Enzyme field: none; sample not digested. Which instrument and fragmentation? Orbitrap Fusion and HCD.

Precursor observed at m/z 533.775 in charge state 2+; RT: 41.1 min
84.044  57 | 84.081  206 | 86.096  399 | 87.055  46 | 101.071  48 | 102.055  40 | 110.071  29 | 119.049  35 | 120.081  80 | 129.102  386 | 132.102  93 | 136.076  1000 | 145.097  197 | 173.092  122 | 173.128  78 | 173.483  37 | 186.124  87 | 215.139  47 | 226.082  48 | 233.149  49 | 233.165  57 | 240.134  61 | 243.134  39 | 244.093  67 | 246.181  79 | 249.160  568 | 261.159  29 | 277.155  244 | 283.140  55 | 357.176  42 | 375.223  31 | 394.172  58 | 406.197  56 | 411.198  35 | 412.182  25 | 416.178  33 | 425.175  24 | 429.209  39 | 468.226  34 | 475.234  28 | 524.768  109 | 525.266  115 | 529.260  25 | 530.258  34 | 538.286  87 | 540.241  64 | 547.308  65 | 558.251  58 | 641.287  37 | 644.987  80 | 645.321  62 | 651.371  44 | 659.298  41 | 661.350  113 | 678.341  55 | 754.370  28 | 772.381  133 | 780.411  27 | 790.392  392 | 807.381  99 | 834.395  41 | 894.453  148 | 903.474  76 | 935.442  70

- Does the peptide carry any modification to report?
  No, none.

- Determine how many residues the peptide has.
  9 residues.

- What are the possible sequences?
  TANEIYEKV, 99%

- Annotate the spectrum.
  {"imm E-H2O": 84.044, "imm K-NH3": 84.081, "imm L/I": 86.096, "imm N": 87.055, "imm E": 102.055, "imm Y": 136.076, "a2": 145.097, "b2": 173.092, "y2": 246.181, "int(NEI)": 357.176, "y3": 375.223, "b4": 416.178, "b8++": 475.234, "precursor-H2O++": 524.768, "precursor-NH3++": 525.266, "b5": 529.260, "y4": 538.286, "y5": 651.371, "y6": 780.411, "y7": 894.453}
Probable second peptide in the scan: YLENGKETL (2+), giving y1 132.102, y2 233.149, b2 277.155, b3 406.197, y5 547.308, y6 661.350, y7 790.392, b7 834.395, y8 903.474, b8 935.442